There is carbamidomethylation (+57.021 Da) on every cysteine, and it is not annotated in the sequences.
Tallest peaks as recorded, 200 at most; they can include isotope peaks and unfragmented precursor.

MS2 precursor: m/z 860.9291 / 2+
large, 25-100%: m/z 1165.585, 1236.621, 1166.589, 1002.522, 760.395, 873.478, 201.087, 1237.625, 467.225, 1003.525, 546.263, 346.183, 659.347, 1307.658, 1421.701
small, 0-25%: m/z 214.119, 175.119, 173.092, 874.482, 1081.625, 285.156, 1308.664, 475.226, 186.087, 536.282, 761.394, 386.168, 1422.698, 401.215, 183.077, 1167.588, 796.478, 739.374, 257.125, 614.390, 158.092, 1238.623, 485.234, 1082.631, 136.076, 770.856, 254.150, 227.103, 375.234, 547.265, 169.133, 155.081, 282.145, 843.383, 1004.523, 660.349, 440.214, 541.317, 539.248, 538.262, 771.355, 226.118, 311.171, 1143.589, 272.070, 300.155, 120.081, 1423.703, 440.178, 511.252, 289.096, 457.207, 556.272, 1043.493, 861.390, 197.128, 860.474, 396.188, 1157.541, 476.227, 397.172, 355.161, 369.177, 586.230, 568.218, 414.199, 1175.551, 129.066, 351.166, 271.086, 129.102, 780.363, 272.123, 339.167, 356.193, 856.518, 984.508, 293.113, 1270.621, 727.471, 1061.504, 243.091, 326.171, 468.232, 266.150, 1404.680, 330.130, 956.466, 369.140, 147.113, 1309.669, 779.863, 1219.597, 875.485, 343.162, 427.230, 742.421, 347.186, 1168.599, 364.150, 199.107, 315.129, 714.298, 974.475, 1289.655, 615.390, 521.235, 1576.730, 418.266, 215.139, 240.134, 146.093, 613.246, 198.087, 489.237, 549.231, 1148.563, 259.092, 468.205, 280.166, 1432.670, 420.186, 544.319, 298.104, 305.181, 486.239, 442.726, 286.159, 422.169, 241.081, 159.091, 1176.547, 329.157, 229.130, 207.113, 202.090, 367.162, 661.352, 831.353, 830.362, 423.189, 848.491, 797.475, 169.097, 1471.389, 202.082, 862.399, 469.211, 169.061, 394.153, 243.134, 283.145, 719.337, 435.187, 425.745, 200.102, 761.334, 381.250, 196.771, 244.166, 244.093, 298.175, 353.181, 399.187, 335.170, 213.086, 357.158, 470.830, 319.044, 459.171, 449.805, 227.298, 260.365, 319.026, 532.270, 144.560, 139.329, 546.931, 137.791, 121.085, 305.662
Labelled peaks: 175.119 -> y1, 346.183 -> y3, 475.226 -> y4, 546.263 -> y5, 659.347 -> y6, 760.395 -> y7, 873.478 -> y8, 1002.522 -> y9, 1165.585 -> y10, 1236.621 -> y11, 1307.658 -> y12, 1421.701 -> y13, 201.087 -> b2, 300.155 -> b3, 414.199 -> b4, 485.234 -> b5, 556.272 -> b6, 719.337 -> b7, 158.092 -> y1-NH3, 329.157 -> y3-NH3, 984.508 -> y9-H2O, 1148.563 -> y10-NH3, 1219.597 -> y11-NH3, 1289.655 -> y12-H2O, 1404.680 -> y13-NH3, 183.077 -> b2-H2O, 282.145 -> b3-H2O, 396.188 -> b4-H2O, 397.172 -> b4-NH3, 467.225 -> b5-H2O, 468.205 -> b5-NH3, 538.262 -> b6-H2O, 539.248 -> b6-NH3, 830.362 -> b8-H2O, 831.353 -> b8-NH3, 173.092 -> a2, 186.087 -> int(NA), 197.128 -> int(LT-H2O), 214.119 -> int(VN), 215.139 -> int(LT), 243.134 -> int(EL), 257.125 -> int(NAA), 285.156 -> int(AVN), 293.113 -> int(YE), 356.193 -> int(AVNA), 364.150 -> int(AYE), 420.186 -> int(NAAY), 435.187 -> int(AAYE), 136.076 -> Y immonium, 202.090 -> b2 iso1, 283.145 -> b3-H2O iso1, 286.159 -> int(AVN) iso1, 347.186 -> y3 iso1, 468.232 -> b5-H2O iso1, 476.227 -> y4 iso1, 486.239 -> b5 iso1, 547.265 -> y5 iso1, 660.349 -> y6 iso1, 661.352 -> y6 iso2, 761.394 -> y7 iso1, 874.482 -> y8 iso1, 875.485 -> y8 iso2, 1003.525 -> y9 iso1, 1004.523 -> y9 iso2, 1166.589 -> y10 iso1, 1167.588 -> y10 iso2, 1168.599 -> y10 iso3, 1237.625 -> y11 iso1, 1238.623 -> y11 iso2, 1308.664 -> y12 iso1, 1309.669 -> y12 iso2, 1422.698 -> y13 iso1, 1423.703 -> y13 iso2
Candidate peptides:
- EAVNAAYELTLAEGNR | 99%
Modifications: none
Theoretical neutral mass: 1719.8428 Da
Intensity explained: 66%
Protein match: Enoyl-CoA hydratase, mitochondrial (echs1, A0A8C4DBT5)
Organism: Dicentrarchus labrax

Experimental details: The sample was obtained from Dicentrarchus labrax. Experimental condition: material: liver; time: 85 days of feeding. The proteins had been digested by trypsin. These spectra were measured on Q Exactive.